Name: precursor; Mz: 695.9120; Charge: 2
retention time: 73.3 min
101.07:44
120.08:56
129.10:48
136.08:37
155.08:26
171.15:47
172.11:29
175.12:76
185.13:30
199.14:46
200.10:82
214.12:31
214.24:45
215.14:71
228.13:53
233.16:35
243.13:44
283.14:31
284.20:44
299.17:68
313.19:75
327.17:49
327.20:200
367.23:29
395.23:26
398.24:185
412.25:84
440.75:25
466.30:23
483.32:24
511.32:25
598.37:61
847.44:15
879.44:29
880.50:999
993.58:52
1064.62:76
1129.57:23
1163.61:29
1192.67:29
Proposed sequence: VVQALPGQPLAAAR [90%]
Modifications: none
Calculated monoisotopic mass: 1389.8092 Da
Precursor error: +0.2 ppm
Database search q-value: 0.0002
Residues the ladder does not order: P6-Q8, P9-A13
Assignments:
880.50,y9
327.20,b3
398.24,b4
412.25,int VQAL
200.10,int QA
1064.62,y11
175.12,y1
313.19,int QAL
299.17,int VQA
598.37,y6
228.13,int VQ
993.58,y10
171.15,a2
199.14,b2
101.07,immonium Q
214.12,int AAA
283.14,int PGQ
185.13,int AL
172.11,int QA-28
1192.67,y12
155.08,int PG
511.32,b5
440.75,y9^2
483.32,a5

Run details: Digest: trypsin. Instrument for these spectra: Q Exactive HF.